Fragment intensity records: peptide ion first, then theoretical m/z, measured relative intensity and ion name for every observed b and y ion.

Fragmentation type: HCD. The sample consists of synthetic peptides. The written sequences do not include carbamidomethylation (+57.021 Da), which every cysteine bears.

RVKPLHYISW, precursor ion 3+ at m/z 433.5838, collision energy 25
peak(731.468, 34) b6
peak(594.409, 18) b5
peak(547.827, 999) b9^2
peak(504.311, 699) b8^2
peak(447.769, 415) b7^2
peak(384.272, 23) b3
peak(366.237, 120) b6^2
peak(292.129, 307) y2
peak(256.177, 9) b2
peak(205.097, 385) y1

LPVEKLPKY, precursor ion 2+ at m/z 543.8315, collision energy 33
peak(973.572, 115) y8
peak(876.519, 241) y7
peak(777.451, 249) y6
peak(680.434, 56) b6
peak(648.408, 77) y5
peak(567.350, 205) b5
peak(520.313, 67) y4
peak(487.289, 999) y8^2
peak(453.295, 50) b8^2
peak(439.255, 43) b4
peak(438.763, 28) y7^2
peak(407.229, 291) y3
peak(310.213, 21) b3
peak(310.176, 56) y2
peak(211.144, 122) b2
peak(182.081, 104) y1

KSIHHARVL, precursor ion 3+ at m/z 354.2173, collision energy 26
peak(732.426, 170) y6
peak(595.367, 588) y5
peak(466.775, 999) y8^2
peak(466.277, 118) b4
peak(458.309, 560) y4
peak(423.259, 66) y7^2
peak(415.741, 25) b7^2
peak(387.271, 84) y3
peak(366.717, 720) y6^2
peak(298.187, 745) y5^2

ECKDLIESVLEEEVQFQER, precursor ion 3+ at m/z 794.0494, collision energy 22
peak(1306.627, 222) y10
peak(1193.543, 382) y9
peak(1187.598, 93) b10
peak(1074.514, 328) b9
peak(1064.501, 422) y8
peak(974.964, 124) b16^2
peak(935.458, 442) y7
peak(901.430, 231) b15^2
peak(888.413, 109) b7
peak(837.401, 202) b14^2
peak(806.416, 647) y6
peak(787.866, 400) b13^2
peak(759.371, 217) b6
peak(723.345, 318) b12^2
peak(707.347, 999) y5
peak(658.824, 267) b11^2
peak(597.275, 143) y9^2
peak(594.302, 160) b10^2
peak(579.289, 883) y4
peak(537.760, 310) b9^2
peak(532.754, 98) y8^2
peak(488.226, 150) b8^2
peak(432.220, 326) y3
peak(354.177, 101) y5^2
peak(304.162, 322) y2
peak(175.119, 250) y1

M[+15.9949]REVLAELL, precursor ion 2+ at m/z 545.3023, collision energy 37
peak(958.503, 62) b8
peak(845.419, 999) b7
peak(716.376, 450) b6
peak(645.339, 327) b5
peak(532.255, 195) b4
peak(433.186, 28) b3
peak(358.692, 16) b6^2
peak(323.173, 23) b5^2
peak(304.144, 24) b2
peak(245.186, 201) y2
peak(132.102, 205) y1

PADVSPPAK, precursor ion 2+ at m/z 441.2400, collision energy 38
peak(784.420, 201) y8
peak(713.383, 147) y7
peak(567.277, 70) b6
peak(499.287, 228) y5
peak(470.225, 141) b5
peak(412.255, 999) y4
peak(315.203, 271) y3
peak(284.124, 373) b3
peak(218.150, 94) y2
peak(169.097, 347) b2
peak(147.113, 235) y1

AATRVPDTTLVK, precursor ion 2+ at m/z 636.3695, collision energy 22
peak(1125.626, 590) b11
peak(1026.558, 554) b10
peak(913.474, 196) b9
peak(872.509, 73) y8
peak(773.440, 124) y7
peak(711.378, 999) b7
peak(563.317, 306) b11^2
peak(561.361, 940) y5
peak(513.783, 450) b10^2
peak(499.299, 85) b5
peak(457.241, 78) b9^2
peak(400.230, 62) b4
peak(359.265, 93) y3
peak(246.181, 417) y2
peak(147.113, 607) y1

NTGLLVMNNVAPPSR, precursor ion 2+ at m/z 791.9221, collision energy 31
peak(1367.746, 70) y13
peak(1310.725, 35) y12
peak(1197.641, 309) y11
peak(1127.588, 15) b11
peak(1084.557, 425) y10
peak(1056.551, 24) b10
peak(985.488, 516) y9
peak(957.482, 17) b9
peak(854.448, 211) y8
peak(843.439, 8) b8
peak(740.405, 79) y7
peak(729.396, 15) b7
peak(626.362, 57) y6
peak(598.356, 53) b6
peak(527.294, 251) y5
peak(499.287, 124) b5
peak(456.257, 999) y4
peak(386.203, 217) b4
peak(359.204, 66) y3
peak(273.119, 250) b3
peak(262.151, 10) y2
peak(216.098, 307) b2
peak(175.119, 40) y1

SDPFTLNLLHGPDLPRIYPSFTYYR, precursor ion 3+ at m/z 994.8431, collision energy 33
peak(1575.832, 77) y12
peak(1462.748, 21) y11
peak(1407.690, 31) b13
peak(1390.732, 36) y23^2
peak(1342.205, 77) y22^2
peak(1268.671, 244) y21^2
peak(1218.147, 288) y20^2
peak(1209.594, 95) y9
peak(1195.611, 22) b11
peak(1161.605, 499) y19^2
peak(1138.589, 33) b10
peak(1104.584, 260) y18^2
peak(1096.510, 89) y8
peak(1048.042, 618) y17^2
peak(1001.530, 42) b9
peak(991.500, 941) y16^2
peak(933.446, 132) y7
peak(922.970, 919) y15^2
peak(894.459, 189) y14^2
peak(888.446, 91) b8
peak(845.933, 18) y13^2
peak(836.394, 20) y6
peak(788.420, 999) y12^2
peak(775.362, 80) b7
peak(731.878, 124) y11^2
peak(683.351, 16) y10^2
peak(661.319, 111) b6
peak(602.293, 19) y4
peak(548.235, 139) b5
peak(501.246, 23) y3
peak(447.187, 55) b4
peak(338.182, 22) y2
peak(300.119, 140) b3
peak(203.066, 39) b2
peak(175.119, 205) y1

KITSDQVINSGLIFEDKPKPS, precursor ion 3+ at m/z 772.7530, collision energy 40
peak(1317.705, 19) y12
peak(1256.684, 30) b12
peak(1230.673, 21) y11
peak(1143.600, 85) b11
peak(1060.567, 68) y9
peak(999.547, 42) b9
peak(947.483, 215) y8
peak(885.504, 137) b8
peak(800.415, 87) y7
peak(772.420, 461) b7
peak(673.352, 281) b6
peak(671.372, 112) y6
peak(659.356, 15) y12^2
peak(572.304, 14) b11^2
peak(556.345, 189) y5
peak(545.293, 124) b5
peak(500.277, 17) b9^2
peak(474.245, 63) y8^2
peak(443.256, 18) b8^2
peak(430.266, 32) b4
peak(428.250, 292) y4
peak(386.714, 23) b7^2
peak(343.234, 70) b3
peak(331.198, 74) y3
peak(242.186, 65) b2
peak(203.103, 999) y2
peak(106.050, 12) y1

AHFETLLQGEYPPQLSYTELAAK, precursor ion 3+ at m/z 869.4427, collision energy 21
peak(1480.768, 20) y13
peak(1317.705, 266) y12
peak(1289.616, 275) b11
peak(1230.608, 6) b22^2
peak(1220.652, 110) y11
peak(1126.553, 168) b10
peak(1126.078, 11) y20^2
peak(1123.599, 7) y10
peak(997.510, 21) b9
peak(995.541, 73) y9
peak(954.491, 6) y17^2
peak(940.489, 77) b8
peak(906.452, 10) b16^2
peak(897.949, 20) y16^2
peak(882.457, 53) y8
peak(862.936, 18) b15^2
peak(833.920, 14) y15^2
peak(812.430, 78) b7
peak(806.394, 22) b14^2
peak(795.425, 29) y7
peak(742.364, 7) b13^2
peak(740.888, 107) y13^2
peak(699.346, 40) b6
peak(693.838, 34) b12^2
peak(659.356, 999) y12^2
peak(645.312, 73) b11^2
peak(632.361, 15) y6
peak(610.830, 15) y11^2
peak(586.262, 14) b5
peak(563.780, 77) b10^2
peak(499.259, 20) b9^2
peak(485.214, 9) b4
peak(470.748, 18) b8^2
peak(406.719, 15) b7^2
peak(289.187, 10) y3
peak(218.150, 12) y2
peak(209.103, 8) b2
peak(147.113, 13) y1

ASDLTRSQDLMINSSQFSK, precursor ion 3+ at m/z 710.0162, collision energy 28
peak(1218.578, 303) b11
peak(1087.538, 379) b10
peak(1041.503, 268) y9
peak(1029.002, 67) y18^2
peak(985.486, 181) y17^2
peak(974.454, 304) b9
peak(927.973, 90) y16^2
peak(910.463, 674) y8
peak(871.431, 138) y15^2
peak(859.427, 89) b8
peak(820.907, 61) y14^2
peak(797.379, 999) y7
peak(683.336, 406) y6
peak(666.335, 57) b12^2
peak(644.336, 44) b6
peak(609.793, 159) b11^2
peak(596.304, 218) y5
peak(544.273, 290) b10^2
peak(509.272, 111) y4
peak(488.235, 117) b5
peak(487.731, 218) b9^2
peak(455.735, 91) y8^2
peak(387.187, 77) b4
peak(381.213, 120) y3
peak(274.103, 110) b3
peak(234.145, 214) y2
peak(159.076, 91) b2
peak(147.113, 183) y1

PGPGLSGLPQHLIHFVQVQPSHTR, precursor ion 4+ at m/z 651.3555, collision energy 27
peak(1198.633, 24) y10
peak(1051.564, 25) y9
peak(1047.571, 25) y18^2
peak(1003.552, 40) b19^2
peak(962.519, 68) y16^2
peak(952.496, 103) y8
peak(939.523, 163) b18^2
peak(904.489, 37) b10
peak(889.989, 234) b17^2
peak(849.963, 55) y14^2
peak(835.787, 116) y23^3
peak(825.959, 90) b16^2
peak(824.437, 146) y7
peak(816.780, 75) y22^3
peak(784.429, 40) y21^3
peak(781.434, 31) y13^2
peak(776.430, 54) b9
peak(776.425, 54) b15^2
peak(776.418, 54) b22^3
peak(765.422, 24) y20^3
peak(727.727, 99) y19^3
peak(725.369, 245) y6
peak(724.891, 36) y12^2
peak(702.891, 112) b14^2
peak(698.717, 32) y18^3
peak(679.377, 108) b8
peak(669.371, 182) b19^3
peak(668.349, 84) y11^2
peak(642.015, 101) y16^3
peak(626.684, 115) b18^3
peak(599.820, 43) y10^2
peak(597.310, 999) y5
peak(593.662, 396) b17^3
peak(577.819, 59) b12^2
peak(566.293, 40) b7
peak(550.975, 55) b16^3
peak(521.277, 62) b11^2
peak(517.953, 28) b15^3
peak(509.272, 25) b6
peak(500.258, 42) y4
peak(468.930, 20) b14^3
peak(422.240, 40) b5
peak(413.226, 29) y3
peak(309.156, 26) b4
peak(299.159, 151) y5^2
peak(175.119, 32) y1
peak(155.081, 75) b2